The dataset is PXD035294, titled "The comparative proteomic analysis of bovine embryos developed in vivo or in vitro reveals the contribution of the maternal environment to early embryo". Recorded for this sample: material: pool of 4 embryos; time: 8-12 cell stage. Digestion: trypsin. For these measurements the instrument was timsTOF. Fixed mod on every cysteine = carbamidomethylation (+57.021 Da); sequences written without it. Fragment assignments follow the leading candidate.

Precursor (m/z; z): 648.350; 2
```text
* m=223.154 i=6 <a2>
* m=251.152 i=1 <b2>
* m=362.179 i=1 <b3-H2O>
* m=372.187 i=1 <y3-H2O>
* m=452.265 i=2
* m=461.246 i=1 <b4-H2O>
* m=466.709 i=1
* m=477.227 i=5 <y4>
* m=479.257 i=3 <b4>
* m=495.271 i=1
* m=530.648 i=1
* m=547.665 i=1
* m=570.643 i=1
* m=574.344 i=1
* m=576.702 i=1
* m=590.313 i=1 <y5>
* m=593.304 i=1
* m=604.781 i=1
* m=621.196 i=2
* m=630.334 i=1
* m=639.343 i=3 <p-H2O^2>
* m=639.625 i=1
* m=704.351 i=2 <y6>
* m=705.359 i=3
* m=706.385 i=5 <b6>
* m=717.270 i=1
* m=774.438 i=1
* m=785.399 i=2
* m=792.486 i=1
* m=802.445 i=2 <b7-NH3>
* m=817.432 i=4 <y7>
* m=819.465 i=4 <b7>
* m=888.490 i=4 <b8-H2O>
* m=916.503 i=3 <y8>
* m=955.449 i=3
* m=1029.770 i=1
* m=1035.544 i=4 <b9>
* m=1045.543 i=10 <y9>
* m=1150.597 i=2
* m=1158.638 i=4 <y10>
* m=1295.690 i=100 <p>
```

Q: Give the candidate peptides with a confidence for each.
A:
1. HLEVLNLSENK - 99%

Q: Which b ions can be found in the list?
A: b2, b4, b6, b7 and b9.

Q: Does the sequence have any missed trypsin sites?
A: No site was missed.

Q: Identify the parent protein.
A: Tubulin-specific chaperone E (TBCE, Q32KS0), residues 180 to 190.